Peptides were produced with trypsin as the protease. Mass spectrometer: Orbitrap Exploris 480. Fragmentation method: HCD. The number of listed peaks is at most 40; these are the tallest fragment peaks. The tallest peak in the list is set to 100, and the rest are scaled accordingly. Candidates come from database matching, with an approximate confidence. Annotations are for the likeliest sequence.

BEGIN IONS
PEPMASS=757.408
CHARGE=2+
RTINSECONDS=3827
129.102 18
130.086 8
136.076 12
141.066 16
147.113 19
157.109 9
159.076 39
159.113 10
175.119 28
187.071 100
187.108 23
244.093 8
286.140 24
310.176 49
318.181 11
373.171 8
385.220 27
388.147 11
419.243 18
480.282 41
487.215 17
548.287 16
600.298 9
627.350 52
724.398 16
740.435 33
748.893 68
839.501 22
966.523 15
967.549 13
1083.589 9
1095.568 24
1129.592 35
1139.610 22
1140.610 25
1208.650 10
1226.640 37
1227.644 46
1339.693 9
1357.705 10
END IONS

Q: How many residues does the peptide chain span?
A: Residue count: 12.

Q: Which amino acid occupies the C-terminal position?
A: Arginine, symbol R.

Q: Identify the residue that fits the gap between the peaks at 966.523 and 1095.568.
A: Subtraction gives 129.045, which matches the residue mass of glutamate (E) (129.043).

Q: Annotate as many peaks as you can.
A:
y1 175.119
y3 419.243
y4 548.287
y9 1129.592
y11 1357.705
b3 385.220
b6 724.398
b8 966.523
b9 1095.568
b10 1208.650
b11 1339.693
y1-H2O 157.109
prec-NH3^2 748.893

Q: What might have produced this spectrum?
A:
1) RVEPLELEELMR 99%
Probably mixed in: GEVSGDQVIFGIYK, 2+, precursor 756.39. Ions: y1 147.113, b2 187.071, b3 286.140, y2 310.176, b4 373.171, y4 480.282, y5 627.350, y6 740.435, y7 839.501, y10 1139.610, y11 1226.640